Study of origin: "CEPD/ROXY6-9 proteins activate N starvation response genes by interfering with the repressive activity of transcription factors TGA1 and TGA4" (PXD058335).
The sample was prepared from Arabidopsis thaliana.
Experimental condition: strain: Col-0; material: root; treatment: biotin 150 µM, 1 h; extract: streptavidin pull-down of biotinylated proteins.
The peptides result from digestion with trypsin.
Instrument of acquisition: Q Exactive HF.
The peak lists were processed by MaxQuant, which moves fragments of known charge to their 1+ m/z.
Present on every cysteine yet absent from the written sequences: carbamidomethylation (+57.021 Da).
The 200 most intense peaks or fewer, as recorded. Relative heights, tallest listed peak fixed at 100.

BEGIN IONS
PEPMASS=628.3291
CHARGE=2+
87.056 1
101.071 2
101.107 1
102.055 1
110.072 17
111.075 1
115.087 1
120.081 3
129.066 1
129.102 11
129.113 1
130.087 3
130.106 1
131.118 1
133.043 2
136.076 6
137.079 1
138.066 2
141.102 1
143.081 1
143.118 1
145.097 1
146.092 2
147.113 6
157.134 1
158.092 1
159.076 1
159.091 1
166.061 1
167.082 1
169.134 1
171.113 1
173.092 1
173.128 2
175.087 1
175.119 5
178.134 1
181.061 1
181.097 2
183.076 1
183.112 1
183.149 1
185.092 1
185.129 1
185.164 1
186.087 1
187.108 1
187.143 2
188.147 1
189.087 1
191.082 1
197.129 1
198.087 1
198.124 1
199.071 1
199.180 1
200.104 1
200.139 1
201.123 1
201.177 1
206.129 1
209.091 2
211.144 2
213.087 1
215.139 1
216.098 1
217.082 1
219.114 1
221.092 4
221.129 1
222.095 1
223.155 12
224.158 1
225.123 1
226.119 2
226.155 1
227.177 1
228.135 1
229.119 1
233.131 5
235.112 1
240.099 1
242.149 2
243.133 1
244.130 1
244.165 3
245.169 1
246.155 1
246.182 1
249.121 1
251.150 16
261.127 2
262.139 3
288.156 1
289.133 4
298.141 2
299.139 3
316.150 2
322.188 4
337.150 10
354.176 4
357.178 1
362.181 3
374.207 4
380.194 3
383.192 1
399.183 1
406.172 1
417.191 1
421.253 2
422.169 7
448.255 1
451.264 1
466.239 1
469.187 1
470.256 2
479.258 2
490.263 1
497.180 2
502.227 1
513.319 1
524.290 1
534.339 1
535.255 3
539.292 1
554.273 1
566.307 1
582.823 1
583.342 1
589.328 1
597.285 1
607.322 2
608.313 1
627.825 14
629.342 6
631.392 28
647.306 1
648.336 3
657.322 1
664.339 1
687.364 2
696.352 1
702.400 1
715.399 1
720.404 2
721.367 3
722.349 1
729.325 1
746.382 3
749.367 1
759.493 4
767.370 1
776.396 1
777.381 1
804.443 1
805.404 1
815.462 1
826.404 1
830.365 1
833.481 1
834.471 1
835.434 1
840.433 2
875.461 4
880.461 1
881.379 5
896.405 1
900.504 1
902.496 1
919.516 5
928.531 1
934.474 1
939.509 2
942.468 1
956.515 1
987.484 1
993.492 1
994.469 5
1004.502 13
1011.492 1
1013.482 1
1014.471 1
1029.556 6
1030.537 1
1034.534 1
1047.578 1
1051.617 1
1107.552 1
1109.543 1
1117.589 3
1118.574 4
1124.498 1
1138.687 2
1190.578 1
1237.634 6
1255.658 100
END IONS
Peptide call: HLEVQLLCDK as its M+1 isotope, 0.90
Cleavages seen: 9 of 9 | Precursor neutral mass: 1254.644 Da (M+1 peak)
Fragment ions:
  110.072 immonium H
  251.150 b2
  627.825 precursor++
  1004.502 y8
  223.155 a2
  129.102 y1-H2O
  422.169 y3
  147.113 y1
  875.461 y7
  535.255 y4
  130.087 y1-NH3
  262.139 y2
  1117.589 y9
  362.181 b3-H2O
  648.336 y5
  380.194 b3
  720.404 b6
  470.256 internal LEVQ
  133.043 immonium C(cam)
  101.071 immonium Q
  479.258 b4
  607.322 b5
  776.396 y6
  244.130 y2-H2O
  833.481 b7
  224.158 a2 iso1
  357.178 internal EVQ
  111.075 immonium H iso1
  451.264 a4
  101.107 immonium K
  987.484 y8-NH3
  702.400 b6-H2O
  102.055 immonium E
  130.106 y1-H2O iso1
Probably co-isolated: (pyro)-QPQCKPLVFR, 2+, precursor 628.33. Ions: y1 175.119, b2 209.091, y2 322.188, b3 337.150, y3 421.253, b4 497.180, y4 534.339, y5 631.392, y7 919.516, b8 934.474, y8 1047.578